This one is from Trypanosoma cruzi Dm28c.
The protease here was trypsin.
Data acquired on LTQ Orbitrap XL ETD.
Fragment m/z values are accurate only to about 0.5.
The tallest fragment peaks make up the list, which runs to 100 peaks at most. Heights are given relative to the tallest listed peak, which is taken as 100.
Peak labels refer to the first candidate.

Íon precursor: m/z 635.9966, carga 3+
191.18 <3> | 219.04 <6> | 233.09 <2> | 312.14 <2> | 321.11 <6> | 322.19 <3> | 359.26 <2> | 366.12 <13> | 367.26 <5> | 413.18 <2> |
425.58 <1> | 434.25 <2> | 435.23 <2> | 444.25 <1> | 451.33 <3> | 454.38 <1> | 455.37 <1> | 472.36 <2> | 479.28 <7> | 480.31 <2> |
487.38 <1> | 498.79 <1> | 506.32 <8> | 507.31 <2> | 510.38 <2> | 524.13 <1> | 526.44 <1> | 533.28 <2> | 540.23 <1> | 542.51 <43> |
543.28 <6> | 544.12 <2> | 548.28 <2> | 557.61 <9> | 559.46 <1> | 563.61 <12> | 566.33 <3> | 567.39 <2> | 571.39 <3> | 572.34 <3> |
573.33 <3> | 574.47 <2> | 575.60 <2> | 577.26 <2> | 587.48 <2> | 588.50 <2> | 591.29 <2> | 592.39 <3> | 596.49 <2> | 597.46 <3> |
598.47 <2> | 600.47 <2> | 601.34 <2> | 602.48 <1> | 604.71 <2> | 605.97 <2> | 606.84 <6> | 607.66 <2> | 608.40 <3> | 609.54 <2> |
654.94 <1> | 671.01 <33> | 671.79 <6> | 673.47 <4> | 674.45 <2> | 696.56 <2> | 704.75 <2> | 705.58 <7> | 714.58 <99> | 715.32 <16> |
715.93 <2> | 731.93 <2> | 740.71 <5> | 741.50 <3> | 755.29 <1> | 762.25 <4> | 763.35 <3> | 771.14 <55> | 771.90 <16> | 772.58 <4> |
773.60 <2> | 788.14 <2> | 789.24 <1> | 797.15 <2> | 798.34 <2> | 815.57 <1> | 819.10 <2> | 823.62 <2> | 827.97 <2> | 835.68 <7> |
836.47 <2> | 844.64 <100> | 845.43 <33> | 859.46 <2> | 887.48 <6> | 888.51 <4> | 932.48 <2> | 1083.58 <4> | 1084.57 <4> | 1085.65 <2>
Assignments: a2 191.18, b2 219.04, b3 366.12, b3 isotope 367.26, y3 413.18, b4 479.28, b4 isotope 480.31, y9++ 542.51, y15-H2O+++ or y15-NH3+++ 557.61, y15+++ 563.61, b5 566.33, y10++ 606.84, y12++ 671.01, y5 673.47, y5 isotope 674.45, y13++ 714.58, y14++ 771.14, y6 772.58, y6 isotope 773.60, y15++ 844.64, y7 887.48, y7 isotope 888.51, y9 1083.58
Candidate sequences:
#1 AFFLSAGEPVDVFIHEK	secure, 99%
Chemical formula: C91H132N20O25; Monoisotopic mass: 1904.9672 Da; Cleavages seen: 10 of 16; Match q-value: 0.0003; Order not fixed by the main ion series: A1-F2, A6-G7, P9-V10, F13-I14, H15-K17